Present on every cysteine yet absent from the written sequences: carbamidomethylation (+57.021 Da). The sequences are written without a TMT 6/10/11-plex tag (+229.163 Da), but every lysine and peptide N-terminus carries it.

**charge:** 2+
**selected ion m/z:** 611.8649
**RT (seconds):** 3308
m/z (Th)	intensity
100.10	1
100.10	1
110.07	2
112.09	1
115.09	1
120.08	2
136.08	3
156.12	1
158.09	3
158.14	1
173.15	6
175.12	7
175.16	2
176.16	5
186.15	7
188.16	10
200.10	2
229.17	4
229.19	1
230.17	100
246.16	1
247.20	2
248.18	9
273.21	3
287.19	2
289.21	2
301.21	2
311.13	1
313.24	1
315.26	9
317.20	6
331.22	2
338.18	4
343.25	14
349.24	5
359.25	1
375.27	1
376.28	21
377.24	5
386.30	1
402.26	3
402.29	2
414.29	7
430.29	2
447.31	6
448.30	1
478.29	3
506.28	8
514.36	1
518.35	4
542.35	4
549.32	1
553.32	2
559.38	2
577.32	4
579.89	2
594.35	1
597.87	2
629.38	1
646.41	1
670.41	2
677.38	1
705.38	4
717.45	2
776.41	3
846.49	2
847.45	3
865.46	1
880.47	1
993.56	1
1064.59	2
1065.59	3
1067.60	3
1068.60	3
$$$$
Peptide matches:
* FEAQAAK | 99%
Theoretical neutral mass: 1221.7123 Da
Mass error: +2.4 ppm
Share of listed intensity explained: 53%
Bond coverage: 6 of 6
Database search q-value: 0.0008
Taxon: Emiliania huxleyi
Measured neutral mass: 1221.715 Da
Order not shown by the fragments: none
Assignments: 376.28 = y1 | 447.31 = y2 | 518.35 = y3 | 646.41 = y4 | 717.45 = y5 | 846.49 = y6 | 377.24 = b1 | 506.28 = b2 | 577.32 = b3 | 705.38 = b4 | 776.41 = b5 | 847.45 = b6 | 359.25 = y1-NH3 | 430.29 = y2-NH3 | 629.38 = y4-NH3 | 349.24 = a1 | 478.29 = a2 | 549.32 = a3 | 677.38 = a4 | 120.08 = immonium F | 230.17 = cleaved tag

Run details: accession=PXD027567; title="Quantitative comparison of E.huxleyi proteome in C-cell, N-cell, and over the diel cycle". The sample material stems from Emiliania huxleyi. Proteolysis: trypsin. Fragmentation: HCD; instrument: Q Exactive HF.